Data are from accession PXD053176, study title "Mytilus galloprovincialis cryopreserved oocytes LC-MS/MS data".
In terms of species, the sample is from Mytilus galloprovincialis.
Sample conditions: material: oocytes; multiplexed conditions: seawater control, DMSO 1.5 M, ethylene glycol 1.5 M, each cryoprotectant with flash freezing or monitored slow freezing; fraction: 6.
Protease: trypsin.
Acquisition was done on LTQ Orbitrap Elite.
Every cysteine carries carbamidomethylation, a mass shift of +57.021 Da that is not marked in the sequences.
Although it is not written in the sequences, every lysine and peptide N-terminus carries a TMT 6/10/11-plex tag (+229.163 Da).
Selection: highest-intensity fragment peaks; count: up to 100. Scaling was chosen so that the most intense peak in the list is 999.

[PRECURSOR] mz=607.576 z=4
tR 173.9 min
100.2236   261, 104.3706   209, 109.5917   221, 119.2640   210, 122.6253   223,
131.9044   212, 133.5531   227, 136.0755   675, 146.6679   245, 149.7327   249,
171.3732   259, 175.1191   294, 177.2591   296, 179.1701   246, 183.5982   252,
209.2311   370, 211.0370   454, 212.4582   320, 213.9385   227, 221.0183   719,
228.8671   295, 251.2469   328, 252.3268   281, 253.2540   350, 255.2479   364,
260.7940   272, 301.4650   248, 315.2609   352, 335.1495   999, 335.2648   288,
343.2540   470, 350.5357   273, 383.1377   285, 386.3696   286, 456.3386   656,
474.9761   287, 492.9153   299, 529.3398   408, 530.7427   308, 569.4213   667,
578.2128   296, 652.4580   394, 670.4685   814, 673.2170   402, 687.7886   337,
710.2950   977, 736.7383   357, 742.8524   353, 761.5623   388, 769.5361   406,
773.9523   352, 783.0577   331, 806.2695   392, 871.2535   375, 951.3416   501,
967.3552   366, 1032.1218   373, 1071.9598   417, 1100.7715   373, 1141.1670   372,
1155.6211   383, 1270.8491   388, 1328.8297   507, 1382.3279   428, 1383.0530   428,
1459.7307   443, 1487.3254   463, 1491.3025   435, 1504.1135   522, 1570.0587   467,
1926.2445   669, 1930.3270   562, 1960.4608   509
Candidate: LLLTVTTADYQGVIPYDCR, 90%
Theoretical neutral mass: 2426.2718 Da | Cleavages seen: 8 of 18 | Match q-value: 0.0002 | Organism: Mytilus galloprovincialis | Neutral mass: 2426.275 Da | Residues the ladder does not order: T6-I14, P15-D17
Ions assigned: 136.0755 = imm. Y; 175.1191 = y1; 315.2609 = a1; 335.1495 = y2; 343.2540 = b1; 456.3386 = b2; 569.4213 = b3; 652.4580 = b4-H2O; 670.4685 = b4; 710.2950 = y5; 769.5361 = b5